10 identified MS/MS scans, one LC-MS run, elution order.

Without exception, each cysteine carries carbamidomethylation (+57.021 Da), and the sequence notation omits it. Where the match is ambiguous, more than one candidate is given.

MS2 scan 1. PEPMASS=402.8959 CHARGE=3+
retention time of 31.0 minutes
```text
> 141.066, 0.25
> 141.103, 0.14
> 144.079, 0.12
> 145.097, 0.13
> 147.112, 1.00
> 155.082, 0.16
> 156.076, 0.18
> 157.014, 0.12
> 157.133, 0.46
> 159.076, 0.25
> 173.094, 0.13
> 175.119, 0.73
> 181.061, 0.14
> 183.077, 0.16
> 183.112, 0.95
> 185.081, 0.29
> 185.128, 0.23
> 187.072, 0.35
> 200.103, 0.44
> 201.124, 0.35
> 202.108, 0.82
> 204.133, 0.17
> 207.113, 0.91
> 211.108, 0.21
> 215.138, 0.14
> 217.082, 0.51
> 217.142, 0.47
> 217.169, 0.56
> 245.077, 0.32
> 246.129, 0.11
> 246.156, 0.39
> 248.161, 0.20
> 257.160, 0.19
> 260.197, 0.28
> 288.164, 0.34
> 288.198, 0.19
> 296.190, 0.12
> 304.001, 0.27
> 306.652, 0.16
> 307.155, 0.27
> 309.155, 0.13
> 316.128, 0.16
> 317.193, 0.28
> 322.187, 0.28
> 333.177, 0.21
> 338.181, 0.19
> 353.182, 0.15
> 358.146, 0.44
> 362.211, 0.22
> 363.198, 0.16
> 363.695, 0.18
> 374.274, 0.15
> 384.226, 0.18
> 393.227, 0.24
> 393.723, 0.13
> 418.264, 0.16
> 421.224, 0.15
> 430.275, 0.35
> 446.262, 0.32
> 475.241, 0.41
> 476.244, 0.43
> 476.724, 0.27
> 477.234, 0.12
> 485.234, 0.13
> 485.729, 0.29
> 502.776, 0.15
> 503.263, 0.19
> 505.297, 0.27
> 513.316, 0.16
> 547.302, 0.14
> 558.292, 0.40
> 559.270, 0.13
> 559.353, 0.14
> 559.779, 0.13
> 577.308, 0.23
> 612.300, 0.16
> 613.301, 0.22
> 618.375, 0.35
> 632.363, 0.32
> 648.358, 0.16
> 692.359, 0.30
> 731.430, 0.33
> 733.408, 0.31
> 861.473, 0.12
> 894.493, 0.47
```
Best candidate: IAQYVEEVKK, almost certain, 99%
Formula: C55H91N13O17
Precursor mass error: +0.2 ppm
Bond coverage: 7 of 9
Order not shown by the fragments: V8-K9
Assignments:
y1 147.112
y7 894.493
a2 157.133
b4 476.244
b5-NH3 558.292
y6 731.430
y5 632.363
b2 185.128
y8-NH3 2+ 503.263
y3 374.274
y8-H2O 2+ 502.776
y9 2+ 547.302

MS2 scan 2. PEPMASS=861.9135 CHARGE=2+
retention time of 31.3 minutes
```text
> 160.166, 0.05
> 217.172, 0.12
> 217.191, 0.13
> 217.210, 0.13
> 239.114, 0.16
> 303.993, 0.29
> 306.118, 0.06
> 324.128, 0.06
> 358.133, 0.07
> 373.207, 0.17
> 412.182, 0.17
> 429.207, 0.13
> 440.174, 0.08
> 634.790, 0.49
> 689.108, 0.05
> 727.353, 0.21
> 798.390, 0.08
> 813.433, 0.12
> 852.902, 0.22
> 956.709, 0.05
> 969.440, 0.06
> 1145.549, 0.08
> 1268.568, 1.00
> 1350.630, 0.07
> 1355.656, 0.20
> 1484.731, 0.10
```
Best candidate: HTEPNETTPLTEPEK, highly likely, 90%
Formula: C73H115N19O29
Precursor mass error: +1.0 ppm
Bond coverage: 4 of 14
Order not shown by the fragments: H1-T2, P4-T8, P9-E12, P13-K15
Assignments:
precursor-H2O 2+ 852.902
y12 1355.656
y3 373.207
b2 239.114
y7 813.433
y13 1484.731
b12 1350.630

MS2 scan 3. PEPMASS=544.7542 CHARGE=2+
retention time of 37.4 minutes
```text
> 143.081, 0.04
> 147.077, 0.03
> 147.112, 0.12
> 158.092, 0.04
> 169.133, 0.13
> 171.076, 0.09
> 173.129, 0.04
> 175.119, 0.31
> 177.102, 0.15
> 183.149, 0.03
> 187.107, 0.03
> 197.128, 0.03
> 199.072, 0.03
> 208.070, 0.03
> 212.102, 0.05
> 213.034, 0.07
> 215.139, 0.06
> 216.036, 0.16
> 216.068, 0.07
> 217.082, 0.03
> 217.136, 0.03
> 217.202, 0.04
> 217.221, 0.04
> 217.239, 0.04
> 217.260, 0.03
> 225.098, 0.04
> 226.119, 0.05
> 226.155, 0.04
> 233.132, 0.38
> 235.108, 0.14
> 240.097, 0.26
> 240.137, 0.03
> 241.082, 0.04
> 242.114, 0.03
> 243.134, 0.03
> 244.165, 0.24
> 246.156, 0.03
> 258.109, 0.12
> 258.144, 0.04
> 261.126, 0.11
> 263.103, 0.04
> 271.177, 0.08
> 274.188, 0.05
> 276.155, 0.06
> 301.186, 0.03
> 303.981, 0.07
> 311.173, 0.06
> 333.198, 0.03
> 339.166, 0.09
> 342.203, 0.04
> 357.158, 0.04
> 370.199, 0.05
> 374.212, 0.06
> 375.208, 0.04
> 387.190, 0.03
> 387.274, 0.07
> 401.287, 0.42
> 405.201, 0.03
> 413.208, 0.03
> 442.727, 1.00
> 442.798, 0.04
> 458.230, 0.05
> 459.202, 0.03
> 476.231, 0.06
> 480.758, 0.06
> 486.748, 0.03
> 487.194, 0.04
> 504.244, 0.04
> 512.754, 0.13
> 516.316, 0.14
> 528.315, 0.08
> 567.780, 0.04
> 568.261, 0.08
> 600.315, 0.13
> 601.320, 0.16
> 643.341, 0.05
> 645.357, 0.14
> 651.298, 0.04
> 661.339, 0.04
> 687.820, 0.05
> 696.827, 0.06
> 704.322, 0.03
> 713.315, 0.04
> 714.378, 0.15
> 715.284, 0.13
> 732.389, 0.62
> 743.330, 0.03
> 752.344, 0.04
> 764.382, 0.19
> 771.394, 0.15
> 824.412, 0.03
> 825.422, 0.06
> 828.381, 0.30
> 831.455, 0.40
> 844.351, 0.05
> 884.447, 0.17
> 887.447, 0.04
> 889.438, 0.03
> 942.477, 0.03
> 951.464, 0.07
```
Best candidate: M[Oxidation]ILM[Oxidation]YEEK, highly likely, 90%
Formula: C47H77N9O16S2
Precursor mass error: +0.8 ppm
Bond coverage: 6 of 7
Order not shown by the fragments: M1-I2
Assignments:
a2 233.132
y6 828.381
y6-CH4SO 764.382
precursor-CH4SO 2+ 512.754
y1 147.112
b2 261.126
y4 568.261
y2 276.155
b3 374.212
y5-CH4SO 651.298
y2-H2O 258.144
b2-CH4SO 197.128
y3 405.201
y3-H2O 387.190

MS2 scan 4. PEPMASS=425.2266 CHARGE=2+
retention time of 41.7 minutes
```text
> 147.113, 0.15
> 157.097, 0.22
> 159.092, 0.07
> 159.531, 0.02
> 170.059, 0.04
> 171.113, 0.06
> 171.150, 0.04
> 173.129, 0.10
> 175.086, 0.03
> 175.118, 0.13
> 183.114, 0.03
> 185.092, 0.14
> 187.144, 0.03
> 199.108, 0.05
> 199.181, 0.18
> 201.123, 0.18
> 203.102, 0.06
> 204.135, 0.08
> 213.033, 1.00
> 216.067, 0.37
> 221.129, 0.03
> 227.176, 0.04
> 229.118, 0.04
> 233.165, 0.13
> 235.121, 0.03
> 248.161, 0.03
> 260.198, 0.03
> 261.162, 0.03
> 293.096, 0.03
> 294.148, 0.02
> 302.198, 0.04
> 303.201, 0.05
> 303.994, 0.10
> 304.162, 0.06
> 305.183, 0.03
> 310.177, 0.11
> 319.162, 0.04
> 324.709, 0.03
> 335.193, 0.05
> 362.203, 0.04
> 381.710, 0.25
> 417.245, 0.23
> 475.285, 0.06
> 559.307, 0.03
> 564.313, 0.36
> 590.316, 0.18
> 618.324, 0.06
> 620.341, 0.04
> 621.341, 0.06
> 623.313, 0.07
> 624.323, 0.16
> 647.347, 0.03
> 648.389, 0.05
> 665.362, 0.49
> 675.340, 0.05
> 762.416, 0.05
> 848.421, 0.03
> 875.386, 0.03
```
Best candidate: SPTFLER, almost certain, 99%
Formula: C38H60N10O12
Precursor mass error: -0.7 ppm
Bond coverage: 6 of 6
Order not shown by the fragments: none
Assignments:
y5 665.362
y4 564.313
y6 2+ 381.710
y3 417.245
a2 157.097
b2 185.092
y1 175.118
y2 304.162
y6 762.416
b6 675.340
y5-H2O 647.347

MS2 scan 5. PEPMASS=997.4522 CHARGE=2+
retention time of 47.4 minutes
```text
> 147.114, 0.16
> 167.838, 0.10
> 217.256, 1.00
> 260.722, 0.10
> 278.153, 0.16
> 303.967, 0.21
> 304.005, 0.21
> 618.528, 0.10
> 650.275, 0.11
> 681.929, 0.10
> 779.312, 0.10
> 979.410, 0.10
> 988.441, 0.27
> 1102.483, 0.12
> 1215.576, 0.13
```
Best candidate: NRDVEMGNSVIEENEMK, highly likely, 90%
Formula: C79H132N24O32S2
Precursor mass error: +0.9 ppm
Bond coverage: 5 of 16
Order not shown by the fragments: N1-V10, E13-E15
Assignments:
precursor-H2O 2+ 988.441
y1 147.114
y2 278.153
b11 1215.576
b10 1102.483
y5 650.275
y6 779.312

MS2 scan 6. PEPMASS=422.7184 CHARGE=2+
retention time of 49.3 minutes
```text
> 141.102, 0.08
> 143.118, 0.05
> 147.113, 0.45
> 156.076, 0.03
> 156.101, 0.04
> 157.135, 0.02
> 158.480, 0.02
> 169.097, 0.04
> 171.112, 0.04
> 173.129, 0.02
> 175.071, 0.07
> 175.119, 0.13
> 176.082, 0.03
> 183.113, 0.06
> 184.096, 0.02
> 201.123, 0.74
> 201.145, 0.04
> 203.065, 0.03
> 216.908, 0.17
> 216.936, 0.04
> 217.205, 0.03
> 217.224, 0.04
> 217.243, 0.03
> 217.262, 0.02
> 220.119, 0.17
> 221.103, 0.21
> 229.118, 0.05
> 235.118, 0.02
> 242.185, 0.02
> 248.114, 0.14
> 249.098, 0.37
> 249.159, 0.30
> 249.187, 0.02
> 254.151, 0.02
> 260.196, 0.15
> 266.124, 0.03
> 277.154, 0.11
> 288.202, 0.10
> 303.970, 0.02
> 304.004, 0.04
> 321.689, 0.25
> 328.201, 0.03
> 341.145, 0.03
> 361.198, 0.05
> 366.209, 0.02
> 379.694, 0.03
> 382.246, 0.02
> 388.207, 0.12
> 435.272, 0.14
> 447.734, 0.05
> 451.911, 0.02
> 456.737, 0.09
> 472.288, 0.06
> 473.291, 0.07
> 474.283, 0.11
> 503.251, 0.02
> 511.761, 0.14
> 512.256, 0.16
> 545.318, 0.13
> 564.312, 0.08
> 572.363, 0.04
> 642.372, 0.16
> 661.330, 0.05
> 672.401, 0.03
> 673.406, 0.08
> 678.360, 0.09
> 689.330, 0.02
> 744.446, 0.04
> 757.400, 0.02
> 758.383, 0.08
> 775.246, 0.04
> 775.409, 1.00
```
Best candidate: DSPALWR, highly likely, 90%
Formula: C38H57N11O11
Precursor mass error: -2.0 ppm
Bond coverage: 5 of 6
Order not shown by the fragments: D1-S2
Assignments:
y5 2+ 321.689
y5 642.372
y1 175.119
y4 545.318
y3 474.283
a2 175.071
y2 361.198
b2 203.065

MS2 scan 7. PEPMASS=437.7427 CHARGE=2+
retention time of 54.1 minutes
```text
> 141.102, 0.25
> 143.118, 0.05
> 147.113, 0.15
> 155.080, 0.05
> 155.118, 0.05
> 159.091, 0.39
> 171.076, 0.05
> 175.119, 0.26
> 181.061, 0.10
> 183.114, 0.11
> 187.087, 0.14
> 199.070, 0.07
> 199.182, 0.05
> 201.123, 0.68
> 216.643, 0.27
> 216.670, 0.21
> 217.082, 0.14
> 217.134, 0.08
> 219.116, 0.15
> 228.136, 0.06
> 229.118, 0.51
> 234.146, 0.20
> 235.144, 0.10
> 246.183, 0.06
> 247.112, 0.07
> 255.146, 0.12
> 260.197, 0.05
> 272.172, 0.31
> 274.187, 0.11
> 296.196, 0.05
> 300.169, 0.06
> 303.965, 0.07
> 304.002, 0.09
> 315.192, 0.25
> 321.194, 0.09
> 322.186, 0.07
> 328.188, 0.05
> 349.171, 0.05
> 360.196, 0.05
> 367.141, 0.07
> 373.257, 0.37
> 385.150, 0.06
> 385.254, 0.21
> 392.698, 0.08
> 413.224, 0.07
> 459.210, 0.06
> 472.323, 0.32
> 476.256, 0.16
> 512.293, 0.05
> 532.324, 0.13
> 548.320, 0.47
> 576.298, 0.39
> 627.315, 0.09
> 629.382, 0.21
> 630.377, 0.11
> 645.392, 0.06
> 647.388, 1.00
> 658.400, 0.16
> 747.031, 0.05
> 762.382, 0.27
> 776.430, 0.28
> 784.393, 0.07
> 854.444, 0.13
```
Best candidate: ESWVVVR, almost certain, 99%
Formula: C40H63N11O11
Precursor mass error: -0.0 ppm
Bond coverage: 5 of 6
Order not shown by the fragments: E1-S2
Assignments:
imm W 159.091
y3 373.257
y4 472.323
y1 175.119
y5 658.400
b2 217.082
y2 274.187
y5-NH3 2+ 321.194
b2-H2O 199.070
b3-H2O 385.150

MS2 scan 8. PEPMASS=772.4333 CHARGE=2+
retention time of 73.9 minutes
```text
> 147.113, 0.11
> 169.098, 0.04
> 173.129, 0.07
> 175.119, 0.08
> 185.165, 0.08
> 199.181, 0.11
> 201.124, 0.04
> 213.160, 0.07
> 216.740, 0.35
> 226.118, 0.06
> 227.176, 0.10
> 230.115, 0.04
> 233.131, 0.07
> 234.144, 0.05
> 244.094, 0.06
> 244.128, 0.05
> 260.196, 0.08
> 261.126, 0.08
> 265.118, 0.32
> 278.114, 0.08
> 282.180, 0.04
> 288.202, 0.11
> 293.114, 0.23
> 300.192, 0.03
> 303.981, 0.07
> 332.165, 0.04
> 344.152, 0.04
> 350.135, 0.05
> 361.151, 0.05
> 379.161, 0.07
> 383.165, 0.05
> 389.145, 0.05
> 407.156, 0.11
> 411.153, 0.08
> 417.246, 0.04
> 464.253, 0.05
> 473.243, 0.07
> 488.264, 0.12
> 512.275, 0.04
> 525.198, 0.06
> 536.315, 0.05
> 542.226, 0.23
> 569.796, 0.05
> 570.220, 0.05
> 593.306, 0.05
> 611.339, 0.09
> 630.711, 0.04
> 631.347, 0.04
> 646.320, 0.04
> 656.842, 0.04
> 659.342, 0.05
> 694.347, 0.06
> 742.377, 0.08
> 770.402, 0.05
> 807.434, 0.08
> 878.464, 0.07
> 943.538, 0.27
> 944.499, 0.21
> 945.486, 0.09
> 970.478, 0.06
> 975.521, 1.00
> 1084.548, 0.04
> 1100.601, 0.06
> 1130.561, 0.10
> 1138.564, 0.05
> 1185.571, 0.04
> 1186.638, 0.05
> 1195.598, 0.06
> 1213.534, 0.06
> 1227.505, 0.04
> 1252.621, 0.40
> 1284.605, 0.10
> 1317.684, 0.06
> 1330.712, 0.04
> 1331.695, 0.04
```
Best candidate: ILMDKPEMNIVLK, highly likely, 90%
Formula: C69H122N16O19S2
Precursor mass error: +0.4 ppm
Bond coverage: 7 of 12
Order not shown by the fragments: P6-I10
Assignments:
y8 943.538
y1 147.113
a2 199.181
b2 227.176
y2 260.196
b4 473.243
y11 1317.684
b10 2+ 593.306
y10 1186.638
y11 2+ 659.342
y9 2+ 536.315
Probably co-isolated: YEGGYPALTEVMSK (2+), giving y2 234.144, b2 293.114, b3 350.135, b4 407.156, y4 464.253, b5 570.220, y6 694.347, y8 878.464, y9 975.521, y11 1195.598, y12 1252.621

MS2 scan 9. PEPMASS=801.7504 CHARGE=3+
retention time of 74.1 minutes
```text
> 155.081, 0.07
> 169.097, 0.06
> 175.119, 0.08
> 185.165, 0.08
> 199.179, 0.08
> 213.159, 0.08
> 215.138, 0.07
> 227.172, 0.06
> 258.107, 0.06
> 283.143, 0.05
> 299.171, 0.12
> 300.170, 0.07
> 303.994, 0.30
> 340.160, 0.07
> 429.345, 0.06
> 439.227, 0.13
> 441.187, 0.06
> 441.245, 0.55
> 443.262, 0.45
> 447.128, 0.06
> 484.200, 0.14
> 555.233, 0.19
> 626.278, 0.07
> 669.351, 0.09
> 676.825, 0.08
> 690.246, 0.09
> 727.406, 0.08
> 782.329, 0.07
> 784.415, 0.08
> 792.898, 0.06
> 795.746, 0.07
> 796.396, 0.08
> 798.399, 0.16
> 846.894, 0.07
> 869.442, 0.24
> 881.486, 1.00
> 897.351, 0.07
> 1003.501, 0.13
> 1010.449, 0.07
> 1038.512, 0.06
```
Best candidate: WLVQAAEAPEQEAVPGGAGVPAAGK, highly likely, 90%
Formula: C107H167N29O34
Precursor mass error: +2.6 ppm
Bond coverage: 6 of 24
Order not shown by the fragments: W1-L2, V3-E7, P9-V14, P15-G16, G17-V20, P21-K25
Assignments:
y11 881.486
y11 2+ 441.245
y5 443.262
b8 869.442
b7 798.399
internal PEQE 484.200
internal PGGAGV 439.227
internal VQA 299.171
y9 727.406
internal LV-CO 185.165
internal LV 213.159
b2 300.170
internal PG 155.081
internal PGGAG 340.160
precursor-H2O 3+ 795.746
internal AP 169.097
internal EQ 258.107

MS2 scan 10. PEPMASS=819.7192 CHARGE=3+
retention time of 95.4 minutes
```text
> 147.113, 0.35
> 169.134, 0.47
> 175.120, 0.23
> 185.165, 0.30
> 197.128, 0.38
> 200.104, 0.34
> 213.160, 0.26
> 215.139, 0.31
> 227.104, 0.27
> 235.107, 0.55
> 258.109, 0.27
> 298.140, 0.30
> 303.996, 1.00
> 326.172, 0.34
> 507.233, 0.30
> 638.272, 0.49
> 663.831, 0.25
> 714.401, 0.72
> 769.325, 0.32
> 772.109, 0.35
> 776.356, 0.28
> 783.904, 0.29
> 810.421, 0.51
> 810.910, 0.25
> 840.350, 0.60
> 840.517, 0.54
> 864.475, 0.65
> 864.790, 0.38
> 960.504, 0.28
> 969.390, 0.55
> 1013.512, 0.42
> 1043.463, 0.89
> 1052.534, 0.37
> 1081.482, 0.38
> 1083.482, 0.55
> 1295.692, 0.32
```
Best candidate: LVVTQEDVELAYQEAMMNM[Oxidation]AR, highly likely, 85%
Formula: C103H169N27O36S3
Precursor mass error: -1.1 ppm
Bond coverage: 8 of 20
Order not shown by the fragments: L1-V2, V3-E9, L10-Q13, N18-A20
Assignments:
y7 840.350
y8 969.390
y5 638.272
b9 1013.512
y6 769.325
a2 185.165
y4 507.233
y7-CH4SO 776.356
b2 213.160
y1 175.120

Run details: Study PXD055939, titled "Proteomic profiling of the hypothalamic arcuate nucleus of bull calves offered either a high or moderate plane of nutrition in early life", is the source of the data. This one is from Bos taurus. The proteins underwent trypsin digestion. Fragmentation was carried out by HCD, with Q Exactive HF as the instrument.